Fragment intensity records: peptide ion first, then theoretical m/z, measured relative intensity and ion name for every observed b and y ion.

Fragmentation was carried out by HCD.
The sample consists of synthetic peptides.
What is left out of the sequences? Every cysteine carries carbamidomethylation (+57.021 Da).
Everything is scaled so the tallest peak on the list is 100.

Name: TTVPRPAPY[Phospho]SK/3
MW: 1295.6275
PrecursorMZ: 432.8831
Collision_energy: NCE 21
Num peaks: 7
203.103 15 b2
449.713 1 y7++
498.239 100 y8++
547.773 98 y9++
574.227 3 y4
598.297 28 y10++
742.317 2 y6

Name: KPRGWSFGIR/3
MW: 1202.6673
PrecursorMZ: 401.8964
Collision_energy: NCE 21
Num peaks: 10
175.119 2 y1
246.650 2 y4++
313.182 1 b5++
345.224 7 y3
356.698 2 b6++
430.232 2 b7++
489.767 1 y8++
492.293 4 y4
538.293 100 y9++
579.325 2 y5

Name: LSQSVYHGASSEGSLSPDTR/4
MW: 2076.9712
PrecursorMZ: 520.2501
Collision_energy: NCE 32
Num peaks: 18
175.119 6 y1
201.123 24 b2
244.627 46 y4++
276.167 12 y2
288.143 14 y5++
391.194 16 y3
472.235 4 b9++
488.246 100 y4
575.278 56 y5
652.299 6 b13++
688.362 5 y6
695.815 5 b14++
815.405 5 b7
943.463 7 b9
1117.527 3 b11
1246.570 3 b12
1303.591 6 b13
1390.623 5 b14

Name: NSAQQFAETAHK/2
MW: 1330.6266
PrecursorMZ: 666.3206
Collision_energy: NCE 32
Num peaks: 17
147.113 16 y1
202.082 96 b2
273.119 56 b3
284.172 42 y2
355.209 20 y3
401.178 24 b4
456.257 37 y4
529.237 10 b5
530.265 9 y9++
565.783 13 y10++
585.299 31 y5
609.299 11 y11++
656.336 79 y6
803.405 100 y7
931.463 72 y8
1059.522 38 y9
1130.559 34 y10

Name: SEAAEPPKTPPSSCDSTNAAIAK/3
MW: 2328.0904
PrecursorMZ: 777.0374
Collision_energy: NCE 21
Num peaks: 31
217.082 8 b2
218.150 3 y2
288.119 13 b3
331.234 1 y3
359.156 11 b4
488.199 25 b5
504.753 1 b10++
525.748 3 y10++
553.280 1 b11++
569.264 3 y11++
585.251 1 b6
587.351 2 y6
640.312 1 b13++
688.399 2 y7
709.833 10 y14++
760.357 1 y15++
775.431 4 y8
821.357 1 b16++
872.930 5 y17++
890.458 5 y9
911.447 6 b9
921.457 100 y18++
964.421 1 b19++
985.978 11 y19++
999.939 2 b20++
1021.497 7 y20++
1050.488 2 y10
1056.481 2 b21++
1057.015 9 y21++
1137.521 1 y11
1192.584 2 b12

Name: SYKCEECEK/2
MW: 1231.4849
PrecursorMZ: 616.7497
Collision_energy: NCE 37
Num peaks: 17
147.113 19 y1
251.103 7 b2
276.155 8 y2
379.198 2 b3
427.655 1 y6++
436.186 31 y3
491.702 31 y7++
539.228 8 b4
565.229 22 y4
573.234 5 y8++
668.271 3 b5
694.271 26 y5
797.313 3 b6
854.302 100 y6
957.344 1 b7
982.397 41 y7
1145.460 1 y8

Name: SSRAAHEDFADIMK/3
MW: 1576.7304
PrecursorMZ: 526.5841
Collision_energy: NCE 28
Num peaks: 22
147.113 13 y1
278.153 9 y2
305.656 19 b6++
370.178 16 b7++
391.237 9 y3
427.691 27 b8++
473.247 7 b5
501.225 9 b9++
506.264 3 y4
536.744 7 b10++
553.253 3 y9++
577.301 5 y5
594.257 100 b11++
610.306 10 b6
650.799 16 b12++
716.320 3 b13++
724.370 8 y6
739.348 2 b7
839.397 12 y7
854.375 2 b8
968.439 10 y8
1187.508 6 b11

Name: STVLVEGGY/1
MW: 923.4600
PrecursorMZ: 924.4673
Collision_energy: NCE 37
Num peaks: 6
182.081 27 y1
189.087 27 b2
239.103 22 y2
288.155 100 b3
296.124 8 y3
401.239 35 b4

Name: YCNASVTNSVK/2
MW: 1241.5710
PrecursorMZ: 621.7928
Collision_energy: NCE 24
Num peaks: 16
147.113 5 y1
246.181 1 y2
324.101 65 b2
333.213 4 y3
438.144 11 b3
447.256 4 y4
509.181 16 b4
540.261 28 y10++
548.304 18 y5
596.213 2 b5
647.372 12 y6
695.282 2 b6
734.404 44 y7
805.441 28 y8
919.484 100 y9
1079.515 7 y10

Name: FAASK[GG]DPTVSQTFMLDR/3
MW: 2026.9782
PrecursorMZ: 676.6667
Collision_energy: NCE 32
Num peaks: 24
175.119 40 y1
219.113 72 b2
290.146 23 y2
341.173 3 y5++
377.182 4 b4
403.230 20 y3
499.242 4 y8++
534.270 45 y4
619.320 4 b5
647.827 4 y11++
681.339 68 y5
734.347 20 b6
782.387 83 y6
826.409 4 y13++
831.400 4 b7
905.444 5 y15++
910.445 30 y7
932.447 16 b8
997.477 100 y8
1031.516 14 b9
1096.546 22 y9
1197.593 7 y10
1294.646 42 y11
1409.673 10 y12

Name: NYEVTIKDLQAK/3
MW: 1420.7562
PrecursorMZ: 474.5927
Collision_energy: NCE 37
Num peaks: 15
147.113 59 y1
218.150 38 y2
278.114 7 b2
346.208 15 y3
351.711 20 y6++
408.253 17 y7++
458.777 44 y8++
459.293 51 y4
508.311 24 y9++
572.832 13 y10++
574.320 78 y5
702.414 100 y6
815.499 33 y7
916.546 34 y8
1015.615 9 y9

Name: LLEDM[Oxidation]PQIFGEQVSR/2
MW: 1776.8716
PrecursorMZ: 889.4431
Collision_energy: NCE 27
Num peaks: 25
175.119 3 y1
227.175 17 b2
262.151 12 y2
356.218 5 b3
361.219 6 y3
471.245 11 b4
489.278 9 y4
580.807 20 y10++
618.280 20 b5
654.324 12 y11++
675.342 34 y6
711.838 2 y12++
776.359 5 y13++
822.410 54 y7
832.901 5 y14++
843.392 6 b7
935.495 17 y8
956.476 8 b8
1063.553 6 y9
1103.544 4 b9
1160.606 100 y10
1289.608 1 b11
1307.641 6 y11
1422.668 10 y12
1551.711 6 y13